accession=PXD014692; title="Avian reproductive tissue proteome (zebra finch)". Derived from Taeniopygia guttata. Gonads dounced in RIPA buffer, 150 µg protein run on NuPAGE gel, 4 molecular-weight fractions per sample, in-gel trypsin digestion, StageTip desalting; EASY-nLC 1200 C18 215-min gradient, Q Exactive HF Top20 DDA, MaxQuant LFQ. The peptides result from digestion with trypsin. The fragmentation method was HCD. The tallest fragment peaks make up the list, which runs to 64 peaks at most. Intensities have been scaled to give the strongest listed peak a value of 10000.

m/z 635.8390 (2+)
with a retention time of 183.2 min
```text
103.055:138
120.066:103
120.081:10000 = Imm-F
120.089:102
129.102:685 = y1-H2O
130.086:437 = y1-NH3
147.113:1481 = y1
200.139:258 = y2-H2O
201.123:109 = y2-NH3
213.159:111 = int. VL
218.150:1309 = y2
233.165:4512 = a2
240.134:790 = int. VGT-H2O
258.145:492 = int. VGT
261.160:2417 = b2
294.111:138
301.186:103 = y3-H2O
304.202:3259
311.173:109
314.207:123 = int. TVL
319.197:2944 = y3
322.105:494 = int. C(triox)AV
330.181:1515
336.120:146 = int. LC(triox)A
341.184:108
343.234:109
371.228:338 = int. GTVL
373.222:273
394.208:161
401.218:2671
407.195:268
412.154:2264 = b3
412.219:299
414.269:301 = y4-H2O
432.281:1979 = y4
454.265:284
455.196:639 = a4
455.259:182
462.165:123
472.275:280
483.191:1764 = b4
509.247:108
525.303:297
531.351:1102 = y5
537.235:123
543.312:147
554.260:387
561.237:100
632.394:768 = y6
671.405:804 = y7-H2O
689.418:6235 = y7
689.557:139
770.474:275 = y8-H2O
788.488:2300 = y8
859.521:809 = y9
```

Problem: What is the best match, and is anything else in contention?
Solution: FLC(triox)AVGTVLTAK
Probability correct: 90%

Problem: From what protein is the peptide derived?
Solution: Hemoglobin alpha, subunit A (HBAA, B5G3P7), residues 129 to 140.

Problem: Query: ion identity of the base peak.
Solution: The annotation at m/z 120.081 is Imm-F, which stands for the immonium ion of phenylalanine.

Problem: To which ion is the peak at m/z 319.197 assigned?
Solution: The m/z 319.197 peak is y3, meaning the last 3 residues (TAK), charge 1+.